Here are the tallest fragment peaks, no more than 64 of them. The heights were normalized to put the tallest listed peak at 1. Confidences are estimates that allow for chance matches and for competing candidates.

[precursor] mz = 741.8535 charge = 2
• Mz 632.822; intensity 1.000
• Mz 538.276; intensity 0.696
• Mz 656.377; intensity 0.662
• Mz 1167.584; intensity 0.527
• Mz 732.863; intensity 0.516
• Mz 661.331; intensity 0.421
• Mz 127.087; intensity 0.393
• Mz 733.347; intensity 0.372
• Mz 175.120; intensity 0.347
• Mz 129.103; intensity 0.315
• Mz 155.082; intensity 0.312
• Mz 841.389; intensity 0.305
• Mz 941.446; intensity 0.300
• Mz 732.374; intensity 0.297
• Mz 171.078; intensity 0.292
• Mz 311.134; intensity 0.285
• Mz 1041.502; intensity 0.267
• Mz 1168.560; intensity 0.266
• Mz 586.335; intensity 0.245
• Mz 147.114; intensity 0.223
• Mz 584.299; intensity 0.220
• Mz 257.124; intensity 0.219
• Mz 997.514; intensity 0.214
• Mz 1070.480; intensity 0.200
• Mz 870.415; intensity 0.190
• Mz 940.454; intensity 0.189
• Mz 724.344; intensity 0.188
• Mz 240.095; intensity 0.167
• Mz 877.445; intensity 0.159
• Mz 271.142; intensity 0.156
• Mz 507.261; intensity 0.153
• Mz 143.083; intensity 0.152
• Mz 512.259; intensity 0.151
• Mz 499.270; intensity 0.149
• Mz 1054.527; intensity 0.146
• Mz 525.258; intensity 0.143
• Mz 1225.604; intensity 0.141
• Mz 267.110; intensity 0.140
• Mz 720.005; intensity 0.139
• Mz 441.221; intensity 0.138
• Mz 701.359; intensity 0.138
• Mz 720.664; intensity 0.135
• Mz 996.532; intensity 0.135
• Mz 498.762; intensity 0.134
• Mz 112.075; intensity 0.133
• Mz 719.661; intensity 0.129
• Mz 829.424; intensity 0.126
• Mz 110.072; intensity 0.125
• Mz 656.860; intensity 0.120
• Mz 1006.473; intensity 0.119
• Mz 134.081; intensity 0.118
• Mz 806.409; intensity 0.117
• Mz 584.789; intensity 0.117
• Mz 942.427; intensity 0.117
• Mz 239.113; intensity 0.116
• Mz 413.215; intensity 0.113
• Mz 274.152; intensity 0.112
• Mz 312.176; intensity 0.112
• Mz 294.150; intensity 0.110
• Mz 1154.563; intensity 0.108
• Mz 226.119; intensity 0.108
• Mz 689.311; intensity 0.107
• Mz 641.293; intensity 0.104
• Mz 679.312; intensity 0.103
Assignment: AANK(fo)EATQEAFM(ox)K
Match probability: 0.90
Competing matches: -
PTMs: formylation on K4 and oxidation on M12; Formula: C62H99N17O23S; Theoretical neutral mass: 1481.6820 Da; Error: +7.0 ppm; Matched intensity: 22%; Cleavages seen: 10 of 12; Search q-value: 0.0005; Neutral mass: 1481.692 Da; Order taken from the database: T7-Q8
Matched peaks: y1-H2O = 129.103 | b2 = 143.083 | y1 = 147.114 | b3-H2O = 239.113 | b3-NH3 = 240.095 | b3 = 257.124 | y2 = 294.150 | b4 = 413.215 | y3 = 441.221 | y4 = 512.259 | y5 = 641.293 | precursor-NH3++ = 733.347 | y7-CH4SO = 806.409 | y7 = 870.415 | y8-CH4SO = 877.445 | y8 = 941.446 | y9 = 1070.480

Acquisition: The sample derives from Homo sapiens. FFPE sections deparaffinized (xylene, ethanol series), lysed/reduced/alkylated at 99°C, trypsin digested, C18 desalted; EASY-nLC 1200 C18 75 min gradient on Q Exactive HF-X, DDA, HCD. Sample details: material: kidney biopsy, formalin-fixed paraffin-embedded; clinical group: focal segmental glomerulosclerosis (children). Proteolysis: trypsin. Fragmentation = HCD.